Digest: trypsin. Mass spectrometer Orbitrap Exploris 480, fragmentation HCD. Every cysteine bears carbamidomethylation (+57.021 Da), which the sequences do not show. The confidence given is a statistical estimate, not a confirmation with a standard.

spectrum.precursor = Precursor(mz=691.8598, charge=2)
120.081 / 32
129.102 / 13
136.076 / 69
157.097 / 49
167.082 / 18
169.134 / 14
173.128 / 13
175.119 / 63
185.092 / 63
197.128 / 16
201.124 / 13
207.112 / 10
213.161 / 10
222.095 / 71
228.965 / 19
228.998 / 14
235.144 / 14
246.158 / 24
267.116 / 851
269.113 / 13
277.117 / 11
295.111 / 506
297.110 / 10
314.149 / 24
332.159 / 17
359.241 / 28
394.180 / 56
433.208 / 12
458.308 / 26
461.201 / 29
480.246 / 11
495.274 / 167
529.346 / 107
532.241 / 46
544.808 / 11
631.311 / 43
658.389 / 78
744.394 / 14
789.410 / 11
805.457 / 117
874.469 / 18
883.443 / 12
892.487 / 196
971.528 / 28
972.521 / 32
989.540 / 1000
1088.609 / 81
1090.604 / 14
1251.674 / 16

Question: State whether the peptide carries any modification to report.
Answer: No, there is none to report.

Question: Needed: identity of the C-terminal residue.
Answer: R, arginine.

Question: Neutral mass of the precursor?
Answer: Result 1381.705 Da; calc: (m/z − 1.00728) × 2.

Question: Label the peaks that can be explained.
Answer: 120.081 imm F; 136.076 imm Y; 157.097 int(PS-CO); 167.082 int(PS-H2O); 169.134 int(VP-CO); 175.119 y1; 185.092 int(PS); 197.128 int(VP); 213.161 int(VI); 246.158 y2; 267.116 a2; 277.117 int(FE); 295.111 b2; 314.149 int(PSF-H2O); 332.159 int(PSF); 359.241 y3; 394.180 b3; 458.308 y4; 461.201 int(PSFE); 495.274 y9 2+; 529.346 y5; 532.241 int(PSFEA); 544.808 y10 2+; 631.311 int(PSFEAV); 658.389 y6; 805.457 y7; 892.487 y8; 971.528 y9-H2O; 972.521 y9-NH3; 989.540 y9; 1088.609 y10; 1251.674 y11

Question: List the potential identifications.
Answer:
1. MYVPSFEAVIAR: confident

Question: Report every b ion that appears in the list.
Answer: b2 and b3.

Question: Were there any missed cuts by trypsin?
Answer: Count: 0.

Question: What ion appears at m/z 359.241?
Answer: m/z: 359.241 | Ion: y3 | Description: the last 3 residues (IAR), charge 1+